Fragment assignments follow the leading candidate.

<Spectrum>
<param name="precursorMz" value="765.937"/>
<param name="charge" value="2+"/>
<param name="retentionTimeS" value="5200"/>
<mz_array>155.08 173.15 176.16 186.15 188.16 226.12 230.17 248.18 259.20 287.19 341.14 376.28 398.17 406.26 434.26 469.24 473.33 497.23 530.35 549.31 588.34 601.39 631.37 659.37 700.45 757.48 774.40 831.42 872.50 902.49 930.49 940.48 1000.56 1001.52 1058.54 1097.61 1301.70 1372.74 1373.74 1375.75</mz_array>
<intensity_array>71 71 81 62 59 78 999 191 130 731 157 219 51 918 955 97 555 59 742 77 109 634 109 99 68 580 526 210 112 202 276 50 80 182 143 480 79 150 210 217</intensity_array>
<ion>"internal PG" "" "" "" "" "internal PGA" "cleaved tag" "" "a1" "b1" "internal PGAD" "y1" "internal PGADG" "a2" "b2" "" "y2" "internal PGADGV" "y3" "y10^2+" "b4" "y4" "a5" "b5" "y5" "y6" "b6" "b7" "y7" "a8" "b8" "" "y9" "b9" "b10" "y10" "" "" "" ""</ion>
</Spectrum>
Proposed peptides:
1) [+229.1629]-GFPGADGVAGPK[+229.1629], probability 0.99
Monoisotopic mass: 1529.8608 Da
Matched intensity: 88%
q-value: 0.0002
Organism: Mus musculus

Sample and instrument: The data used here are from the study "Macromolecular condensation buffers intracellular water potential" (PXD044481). The specimen is from Mus musculus. Sample details: material: primary lung fibroblasts; tmt channels: control, hypoosmotic, hyperosmotic, low temperature, high temperature (duplicates) mixed in one run. Proteins were digested with trypsin. The fragmentation method was HCD, and the measurements were made on Q Exactive.